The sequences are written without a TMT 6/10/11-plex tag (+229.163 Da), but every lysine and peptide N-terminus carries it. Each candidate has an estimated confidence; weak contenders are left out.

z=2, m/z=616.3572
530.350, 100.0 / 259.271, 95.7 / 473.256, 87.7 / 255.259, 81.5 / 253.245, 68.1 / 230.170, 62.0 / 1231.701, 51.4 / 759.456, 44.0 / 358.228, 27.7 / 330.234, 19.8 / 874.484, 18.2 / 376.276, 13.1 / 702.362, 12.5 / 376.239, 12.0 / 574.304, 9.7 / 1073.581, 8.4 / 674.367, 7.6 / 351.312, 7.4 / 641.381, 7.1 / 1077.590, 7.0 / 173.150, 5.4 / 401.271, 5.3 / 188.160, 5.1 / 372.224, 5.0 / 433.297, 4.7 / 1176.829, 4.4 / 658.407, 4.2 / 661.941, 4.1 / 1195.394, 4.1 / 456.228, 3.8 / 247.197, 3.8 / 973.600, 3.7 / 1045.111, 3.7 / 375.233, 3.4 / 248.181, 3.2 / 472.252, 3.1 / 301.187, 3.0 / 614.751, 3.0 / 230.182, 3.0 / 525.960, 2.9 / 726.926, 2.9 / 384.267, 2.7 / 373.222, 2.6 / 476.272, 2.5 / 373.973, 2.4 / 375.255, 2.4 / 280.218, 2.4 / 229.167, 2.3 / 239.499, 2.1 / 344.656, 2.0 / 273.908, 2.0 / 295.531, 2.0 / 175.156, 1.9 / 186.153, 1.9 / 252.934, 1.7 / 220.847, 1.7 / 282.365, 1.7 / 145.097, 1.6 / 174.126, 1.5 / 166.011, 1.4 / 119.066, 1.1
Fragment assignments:
- 376.276: y1
- 433.297: y2
- 530.350: y3
- 658.407: y4
- 759.456: y5
- 874.484: y6
- 358.228: b1
- 473.256: b2
- 574.304: b3
- 702.362: b4
- 641.381: y4-NH3
- 456.228: b2-NH3
- 330.234: a1
- 674.367: a4
- 1231.701: precursor
- 230.170: tag ion
Hits:
1. QDTQPGK 99%
PTMs: only the fixed ones
Error: +2.0 ppm
Matched intensity: 55%
Precursor neutral mass: 1230.700 Da
Residues whose order the peaks leave open: none

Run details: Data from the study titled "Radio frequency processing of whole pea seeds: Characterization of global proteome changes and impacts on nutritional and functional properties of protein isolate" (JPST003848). This one is from Lathyrus oleraceus subsp. oleraceus. Experimental condition: material: seed protein isolate. Proteins were subjected to digestion with trypsin. Instrument used: Q Exactive.